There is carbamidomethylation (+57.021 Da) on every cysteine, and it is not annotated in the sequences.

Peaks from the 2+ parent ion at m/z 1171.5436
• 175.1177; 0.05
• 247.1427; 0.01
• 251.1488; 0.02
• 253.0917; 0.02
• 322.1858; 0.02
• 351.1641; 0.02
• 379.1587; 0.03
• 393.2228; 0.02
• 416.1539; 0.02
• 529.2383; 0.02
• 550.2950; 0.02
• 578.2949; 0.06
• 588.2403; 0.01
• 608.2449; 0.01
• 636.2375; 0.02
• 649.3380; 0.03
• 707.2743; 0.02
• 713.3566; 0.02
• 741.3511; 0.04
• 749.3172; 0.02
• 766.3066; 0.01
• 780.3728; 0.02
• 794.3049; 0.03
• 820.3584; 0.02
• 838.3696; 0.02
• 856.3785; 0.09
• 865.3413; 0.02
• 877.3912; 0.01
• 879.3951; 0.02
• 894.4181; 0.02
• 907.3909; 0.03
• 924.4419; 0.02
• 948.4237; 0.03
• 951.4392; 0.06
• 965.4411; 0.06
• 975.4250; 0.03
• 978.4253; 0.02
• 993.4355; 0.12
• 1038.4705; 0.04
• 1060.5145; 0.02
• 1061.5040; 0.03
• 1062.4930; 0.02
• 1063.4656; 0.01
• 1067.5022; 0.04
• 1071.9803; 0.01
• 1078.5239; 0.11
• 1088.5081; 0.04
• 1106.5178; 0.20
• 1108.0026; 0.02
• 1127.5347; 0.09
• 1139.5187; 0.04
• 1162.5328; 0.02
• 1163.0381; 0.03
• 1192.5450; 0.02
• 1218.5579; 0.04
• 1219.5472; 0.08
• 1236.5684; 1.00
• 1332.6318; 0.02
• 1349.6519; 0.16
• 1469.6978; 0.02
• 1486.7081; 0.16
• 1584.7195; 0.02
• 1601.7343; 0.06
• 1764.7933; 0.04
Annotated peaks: 175.12 y1, 251.15 internal-HL, 253.09 internal-DH, 322.19 y2, 379.16 internal-SAGY, 393.22 y3, 416.15 internal-YDH, 529.24 internal-YDHL, 550.30 a6, 578.29 b6, 588.24 internal-PTSGNM, 649.34 y6, 713.36 a7, 741.35 b7, 780.37 y7, 838.37 b8-H2O, 856.38 b8, 877.39 y8-NH3, 894.42 y8, 951.44 y9, 965.44 a9, 993.44 b9, 1038.47 y10, 1063.47 y20-NH3(2+), 1071.98 y20(2+), 1078.52 a10, 1088.51 b10-H2O, 1106.52 b10, 1139.52 y11, 1162.53 prec-H2O(2+), 1163.04 prec-NH3(2+), 1218.56 y12-H2O, 1219.55 y12-NH3, 1236.57 y12, 1332.63 y13-NH3, 1349.65 y13, 1469.70 y14-NH3, 1486.71 y14, 1584.72 y15-NH3, 1601.73 y15, 1764.79 b17
Proposed peptide: KASAGYYDHLPTSGNMAGQAFR (99%)
Modifications: none; Theoretical neutral mass: 2341.0910 Da; Precursor mass error: -7.8 ppm; Intensity explained: 84%; Bond coverage: 16 of 21; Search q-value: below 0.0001; From protein: Fumarate hydratase class I (Fjoh_0881, A5FLK6); Residues: 245-266; Species: Flavobacterium johnsoniae; Measured neutral mass: 2341.073 Da

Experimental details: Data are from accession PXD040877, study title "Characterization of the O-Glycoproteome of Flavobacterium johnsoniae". Species sampled: Flavobacterium johnsoniae UW101. The sample: strain: UW101; material: soluble fraction; extract: SDS-PAGE gel bands, trypsin digest. Protein cleavage by trypsin. Instrument of acquisition: Orbitrap Fusion Lumos.